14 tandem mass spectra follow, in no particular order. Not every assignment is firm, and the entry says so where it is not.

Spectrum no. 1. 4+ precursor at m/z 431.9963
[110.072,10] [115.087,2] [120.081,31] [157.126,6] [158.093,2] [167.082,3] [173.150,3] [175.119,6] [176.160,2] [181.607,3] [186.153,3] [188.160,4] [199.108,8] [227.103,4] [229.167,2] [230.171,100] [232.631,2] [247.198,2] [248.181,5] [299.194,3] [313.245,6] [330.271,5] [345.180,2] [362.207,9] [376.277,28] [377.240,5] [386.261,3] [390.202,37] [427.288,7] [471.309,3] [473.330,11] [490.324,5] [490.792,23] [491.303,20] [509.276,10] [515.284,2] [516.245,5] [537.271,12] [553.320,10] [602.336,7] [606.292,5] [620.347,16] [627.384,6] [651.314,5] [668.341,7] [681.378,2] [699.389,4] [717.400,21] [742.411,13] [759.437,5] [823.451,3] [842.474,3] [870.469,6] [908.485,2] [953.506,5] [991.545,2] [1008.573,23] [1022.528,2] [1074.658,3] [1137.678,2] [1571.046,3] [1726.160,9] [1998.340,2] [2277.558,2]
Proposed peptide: no confident match

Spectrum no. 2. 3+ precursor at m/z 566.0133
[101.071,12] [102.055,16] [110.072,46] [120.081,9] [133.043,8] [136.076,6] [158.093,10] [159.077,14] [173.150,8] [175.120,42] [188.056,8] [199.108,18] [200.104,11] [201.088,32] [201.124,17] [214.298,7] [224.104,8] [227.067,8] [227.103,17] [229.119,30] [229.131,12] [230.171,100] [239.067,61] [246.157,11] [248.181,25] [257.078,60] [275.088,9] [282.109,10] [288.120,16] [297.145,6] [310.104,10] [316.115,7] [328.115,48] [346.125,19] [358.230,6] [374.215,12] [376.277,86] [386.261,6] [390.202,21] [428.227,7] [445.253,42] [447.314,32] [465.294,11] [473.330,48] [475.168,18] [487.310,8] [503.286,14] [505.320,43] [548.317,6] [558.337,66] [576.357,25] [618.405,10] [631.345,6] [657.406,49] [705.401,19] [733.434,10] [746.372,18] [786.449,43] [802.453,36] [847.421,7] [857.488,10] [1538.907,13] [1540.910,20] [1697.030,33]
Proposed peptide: [TMT6plex]-K[TMT6plex]INDYVEK[TMT6plex]
Estimated probability: 0.50
Also possible: n/a
Identified fragments:
Imm-E: 102.055
Imm-Y: 136.076
whole tag: 230.171
y1: 376.277
b4^2: 465.294
y2-18: 487.310
y2: 505.320

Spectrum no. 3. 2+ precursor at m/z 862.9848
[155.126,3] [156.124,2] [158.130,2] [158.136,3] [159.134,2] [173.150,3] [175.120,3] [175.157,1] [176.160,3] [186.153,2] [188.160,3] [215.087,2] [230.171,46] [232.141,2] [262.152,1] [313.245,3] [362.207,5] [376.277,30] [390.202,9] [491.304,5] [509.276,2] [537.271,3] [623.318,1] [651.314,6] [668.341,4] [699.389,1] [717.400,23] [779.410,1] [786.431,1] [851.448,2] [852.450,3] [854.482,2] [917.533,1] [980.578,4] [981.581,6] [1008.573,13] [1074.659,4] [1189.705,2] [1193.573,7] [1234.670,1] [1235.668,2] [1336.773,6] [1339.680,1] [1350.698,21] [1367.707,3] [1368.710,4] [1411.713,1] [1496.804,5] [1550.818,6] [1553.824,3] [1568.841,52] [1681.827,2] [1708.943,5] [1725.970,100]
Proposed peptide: no confident match

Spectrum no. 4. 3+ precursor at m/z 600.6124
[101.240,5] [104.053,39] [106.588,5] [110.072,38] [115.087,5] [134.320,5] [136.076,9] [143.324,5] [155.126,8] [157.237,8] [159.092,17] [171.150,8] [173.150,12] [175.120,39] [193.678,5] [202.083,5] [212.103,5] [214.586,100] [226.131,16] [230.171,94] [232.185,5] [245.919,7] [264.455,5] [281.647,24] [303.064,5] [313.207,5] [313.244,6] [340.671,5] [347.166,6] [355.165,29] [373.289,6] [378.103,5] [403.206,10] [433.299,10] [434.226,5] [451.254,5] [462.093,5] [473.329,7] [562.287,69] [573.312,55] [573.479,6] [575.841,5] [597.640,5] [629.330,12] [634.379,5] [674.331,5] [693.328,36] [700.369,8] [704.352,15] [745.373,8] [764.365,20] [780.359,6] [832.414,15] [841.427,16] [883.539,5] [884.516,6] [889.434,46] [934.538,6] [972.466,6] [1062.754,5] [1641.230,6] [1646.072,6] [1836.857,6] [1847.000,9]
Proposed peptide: [TMT6plex]-M[Oxidation]GQMAM[Oxidation]GGAMGINNR
Estimated probability: 0.98
Also possible: n/a
Molecular formula: C67[13C]4H123N22[15N]O23S4 | Mass error: +0.2 ppm | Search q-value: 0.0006
Identified fragments:
Imm-M: 104.053
y1: 175.120
whole tag: 230.171
y3: 403.206
b2: 434.226
b3: 562.287
y5: 573.312
b4-64: 629.330
b4: 693.328
b5-64: 700.369
y6: 704.352
b5: 764.365
y8: 832.414
y9: 889.434
y10-64: 972.466

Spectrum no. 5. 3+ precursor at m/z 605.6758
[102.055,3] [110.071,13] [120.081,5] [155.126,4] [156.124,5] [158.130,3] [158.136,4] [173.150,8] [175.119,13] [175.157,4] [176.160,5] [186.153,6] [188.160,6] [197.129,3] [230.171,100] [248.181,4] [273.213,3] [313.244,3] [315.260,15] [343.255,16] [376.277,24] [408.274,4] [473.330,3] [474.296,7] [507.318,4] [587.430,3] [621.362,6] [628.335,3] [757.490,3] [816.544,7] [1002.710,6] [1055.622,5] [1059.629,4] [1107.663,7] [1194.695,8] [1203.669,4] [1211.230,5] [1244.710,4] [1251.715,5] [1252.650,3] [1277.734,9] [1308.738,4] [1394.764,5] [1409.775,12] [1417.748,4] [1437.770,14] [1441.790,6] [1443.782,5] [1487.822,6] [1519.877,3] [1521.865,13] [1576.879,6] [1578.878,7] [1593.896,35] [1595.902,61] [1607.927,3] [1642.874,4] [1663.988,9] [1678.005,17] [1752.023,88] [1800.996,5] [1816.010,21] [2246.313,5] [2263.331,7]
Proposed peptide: [TMT6plex]-LMM[Oxidation]SK[TMT6plex]ENMK[TMT6plex]
Estimated probability: 0.90
Also possible: n/a
Molecular formula: C69[13C]12H142N15[15N]3O21S3 | Mass error: -0.9 ppm | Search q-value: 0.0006
Identified fragments:
Imm-E: 102.055
whole tag: 230.171
a1: 315.260
b1: 343.255
y1: 376.277
b2: 474.296
y2: 507.318
y3: 621.362
y5: 1107.663
y6: 1194.695
b7-64: 1244.710
y7-64: 1277.734

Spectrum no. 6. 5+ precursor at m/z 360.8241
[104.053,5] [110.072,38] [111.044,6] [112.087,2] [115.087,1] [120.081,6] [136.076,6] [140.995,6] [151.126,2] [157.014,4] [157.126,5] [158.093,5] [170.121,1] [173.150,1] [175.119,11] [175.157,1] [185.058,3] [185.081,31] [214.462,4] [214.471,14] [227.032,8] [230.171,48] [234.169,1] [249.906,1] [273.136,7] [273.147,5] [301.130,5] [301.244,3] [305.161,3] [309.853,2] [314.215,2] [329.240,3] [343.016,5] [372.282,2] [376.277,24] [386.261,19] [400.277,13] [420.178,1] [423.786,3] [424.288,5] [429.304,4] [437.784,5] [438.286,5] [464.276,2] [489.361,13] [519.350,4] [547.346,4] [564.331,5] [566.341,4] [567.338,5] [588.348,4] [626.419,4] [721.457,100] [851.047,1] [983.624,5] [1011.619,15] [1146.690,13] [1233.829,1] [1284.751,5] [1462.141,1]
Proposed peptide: [TMT6plex]-VGMK[TMT6plex]HYHLK[TMT6plex]
Estimated probability: 0.99
Also possible: n/a
Molecular formula: C75[13C]12H141N18[15N]3O17S | Mass error: -0.4 ppm | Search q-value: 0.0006
Identified fragments:
Imm-M: 104.053
Imm-H: 110.072
Imm-Y: 136.076
whole tag: 230.171
a1: 301.244
b1: 329.240
y1: 376.277
b2: 386.261
b4^2: 437.784
b4^2 iso1: 438.286
y2: 489.361
y3: 626.419
a5: 983.624
b5: 1011.619

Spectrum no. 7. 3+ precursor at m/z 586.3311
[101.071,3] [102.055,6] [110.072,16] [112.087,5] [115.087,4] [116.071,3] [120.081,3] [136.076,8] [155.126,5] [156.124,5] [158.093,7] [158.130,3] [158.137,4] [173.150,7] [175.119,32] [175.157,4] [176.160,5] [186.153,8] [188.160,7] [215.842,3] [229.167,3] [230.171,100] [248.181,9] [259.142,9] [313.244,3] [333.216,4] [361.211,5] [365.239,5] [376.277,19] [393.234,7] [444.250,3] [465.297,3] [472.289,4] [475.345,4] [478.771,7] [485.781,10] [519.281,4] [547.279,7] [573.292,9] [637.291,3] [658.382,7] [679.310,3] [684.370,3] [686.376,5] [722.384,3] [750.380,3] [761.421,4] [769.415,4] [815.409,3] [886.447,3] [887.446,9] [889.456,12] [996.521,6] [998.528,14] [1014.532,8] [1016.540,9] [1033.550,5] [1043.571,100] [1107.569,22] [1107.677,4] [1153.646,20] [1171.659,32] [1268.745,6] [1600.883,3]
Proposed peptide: unknown

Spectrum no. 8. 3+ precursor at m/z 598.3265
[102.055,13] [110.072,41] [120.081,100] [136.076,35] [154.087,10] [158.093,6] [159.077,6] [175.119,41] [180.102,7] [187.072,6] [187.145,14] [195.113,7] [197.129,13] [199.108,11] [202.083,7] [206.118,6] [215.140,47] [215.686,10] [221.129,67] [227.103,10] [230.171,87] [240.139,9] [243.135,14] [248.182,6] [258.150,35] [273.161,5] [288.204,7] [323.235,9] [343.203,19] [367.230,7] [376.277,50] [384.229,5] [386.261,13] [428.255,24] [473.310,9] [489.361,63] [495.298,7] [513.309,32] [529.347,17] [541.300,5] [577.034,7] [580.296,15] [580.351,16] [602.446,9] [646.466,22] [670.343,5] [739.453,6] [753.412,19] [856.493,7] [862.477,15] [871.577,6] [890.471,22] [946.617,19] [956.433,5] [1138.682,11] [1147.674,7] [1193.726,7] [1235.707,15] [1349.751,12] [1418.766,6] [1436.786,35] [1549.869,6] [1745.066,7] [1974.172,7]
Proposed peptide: no confident match

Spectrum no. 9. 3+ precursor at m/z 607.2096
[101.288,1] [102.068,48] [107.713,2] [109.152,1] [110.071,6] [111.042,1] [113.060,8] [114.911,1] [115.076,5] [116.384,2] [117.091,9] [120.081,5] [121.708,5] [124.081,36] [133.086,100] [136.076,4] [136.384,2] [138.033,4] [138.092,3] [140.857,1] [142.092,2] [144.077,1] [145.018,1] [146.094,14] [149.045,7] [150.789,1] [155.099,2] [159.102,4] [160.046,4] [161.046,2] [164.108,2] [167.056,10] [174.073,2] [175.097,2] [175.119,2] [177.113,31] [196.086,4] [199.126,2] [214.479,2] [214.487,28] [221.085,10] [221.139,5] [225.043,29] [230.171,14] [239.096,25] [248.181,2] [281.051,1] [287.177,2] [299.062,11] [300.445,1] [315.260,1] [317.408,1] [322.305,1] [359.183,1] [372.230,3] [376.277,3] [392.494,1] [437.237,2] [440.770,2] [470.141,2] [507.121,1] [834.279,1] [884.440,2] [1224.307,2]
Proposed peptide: unknown

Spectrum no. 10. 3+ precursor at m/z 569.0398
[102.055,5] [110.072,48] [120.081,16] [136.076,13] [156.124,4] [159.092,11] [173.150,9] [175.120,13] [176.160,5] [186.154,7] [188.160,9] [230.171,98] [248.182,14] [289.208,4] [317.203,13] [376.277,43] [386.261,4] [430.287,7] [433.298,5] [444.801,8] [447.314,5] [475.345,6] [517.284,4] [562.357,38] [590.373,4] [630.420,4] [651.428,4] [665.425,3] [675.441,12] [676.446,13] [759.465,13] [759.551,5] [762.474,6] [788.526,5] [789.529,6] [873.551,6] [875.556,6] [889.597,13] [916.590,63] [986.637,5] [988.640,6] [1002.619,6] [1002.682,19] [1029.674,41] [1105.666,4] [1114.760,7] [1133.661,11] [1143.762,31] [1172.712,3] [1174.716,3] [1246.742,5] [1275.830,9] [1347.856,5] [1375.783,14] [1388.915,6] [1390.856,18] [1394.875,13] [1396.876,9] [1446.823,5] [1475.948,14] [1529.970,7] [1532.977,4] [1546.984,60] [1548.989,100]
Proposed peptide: no confident match

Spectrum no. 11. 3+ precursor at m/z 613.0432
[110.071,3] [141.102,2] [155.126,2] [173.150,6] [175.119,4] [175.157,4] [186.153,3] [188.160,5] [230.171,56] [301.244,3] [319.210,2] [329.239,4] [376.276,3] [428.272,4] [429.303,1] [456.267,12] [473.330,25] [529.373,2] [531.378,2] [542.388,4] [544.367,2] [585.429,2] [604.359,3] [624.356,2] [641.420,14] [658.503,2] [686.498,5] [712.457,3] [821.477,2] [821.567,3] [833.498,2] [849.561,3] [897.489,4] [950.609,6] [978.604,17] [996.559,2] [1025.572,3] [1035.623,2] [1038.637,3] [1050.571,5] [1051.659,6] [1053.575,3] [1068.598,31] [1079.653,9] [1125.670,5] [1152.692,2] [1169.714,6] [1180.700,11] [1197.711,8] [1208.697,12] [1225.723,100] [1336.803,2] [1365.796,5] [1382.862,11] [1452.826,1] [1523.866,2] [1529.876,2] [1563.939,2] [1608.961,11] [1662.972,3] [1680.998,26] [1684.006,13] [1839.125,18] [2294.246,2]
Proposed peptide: no peptide assigned

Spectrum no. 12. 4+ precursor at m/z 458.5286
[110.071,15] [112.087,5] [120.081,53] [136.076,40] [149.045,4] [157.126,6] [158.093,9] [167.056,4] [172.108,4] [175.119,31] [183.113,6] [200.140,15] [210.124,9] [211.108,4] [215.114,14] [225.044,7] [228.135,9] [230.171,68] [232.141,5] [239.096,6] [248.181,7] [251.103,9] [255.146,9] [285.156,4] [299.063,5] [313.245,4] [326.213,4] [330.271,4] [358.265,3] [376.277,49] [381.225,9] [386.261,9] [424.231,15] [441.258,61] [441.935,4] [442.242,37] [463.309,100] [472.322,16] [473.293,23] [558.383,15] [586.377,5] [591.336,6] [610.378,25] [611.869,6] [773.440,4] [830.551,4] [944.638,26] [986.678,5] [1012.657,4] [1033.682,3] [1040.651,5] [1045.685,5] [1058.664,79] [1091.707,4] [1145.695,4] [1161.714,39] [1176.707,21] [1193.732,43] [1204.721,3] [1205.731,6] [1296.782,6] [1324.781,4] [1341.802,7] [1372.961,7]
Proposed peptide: not identified

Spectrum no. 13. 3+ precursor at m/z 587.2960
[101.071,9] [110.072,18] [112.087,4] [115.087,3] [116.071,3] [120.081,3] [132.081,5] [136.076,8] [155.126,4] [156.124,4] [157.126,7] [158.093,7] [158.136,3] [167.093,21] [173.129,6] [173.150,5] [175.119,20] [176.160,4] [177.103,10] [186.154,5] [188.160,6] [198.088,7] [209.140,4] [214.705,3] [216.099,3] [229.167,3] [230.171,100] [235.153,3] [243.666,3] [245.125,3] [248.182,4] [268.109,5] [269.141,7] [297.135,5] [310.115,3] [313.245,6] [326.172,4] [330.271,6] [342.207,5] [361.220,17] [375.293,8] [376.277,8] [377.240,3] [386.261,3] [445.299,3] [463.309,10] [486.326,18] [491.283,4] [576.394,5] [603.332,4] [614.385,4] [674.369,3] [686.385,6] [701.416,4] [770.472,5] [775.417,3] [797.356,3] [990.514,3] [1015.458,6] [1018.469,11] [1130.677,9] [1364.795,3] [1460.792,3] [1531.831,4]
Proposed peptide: no confident match

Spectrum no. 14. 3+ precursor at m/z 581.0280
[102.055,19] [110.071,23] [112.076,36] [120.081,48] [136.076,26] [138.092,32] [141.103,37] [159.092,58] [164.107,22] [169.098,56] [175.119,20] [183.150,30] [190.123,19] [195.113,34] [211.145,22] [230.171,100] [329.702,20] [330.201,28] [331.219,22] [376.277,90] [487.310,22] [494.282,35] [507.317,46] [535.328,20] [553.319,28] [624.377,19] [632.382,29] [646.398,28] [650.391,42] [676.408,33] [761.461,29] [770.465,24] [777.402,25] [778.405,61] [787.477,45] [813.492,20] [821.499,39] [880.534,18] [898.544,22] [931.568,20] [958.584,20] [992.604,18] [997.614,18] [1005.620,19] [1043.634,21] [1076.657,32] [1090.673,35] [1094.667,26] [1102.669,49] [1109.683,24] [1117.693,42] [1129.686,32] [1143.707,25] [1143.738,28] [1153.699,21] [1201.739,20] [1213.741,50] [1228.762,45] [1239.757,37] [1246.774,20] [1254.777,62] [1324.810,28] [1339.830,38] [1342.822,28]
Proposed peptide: no peptide assigned

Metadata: Species: Homo sapiens. The protease used was trypsin. The measurements were made on Q Exactive HF-X. Fragment peaks have been charge-reduced to 1+ wherever their charge could be determined.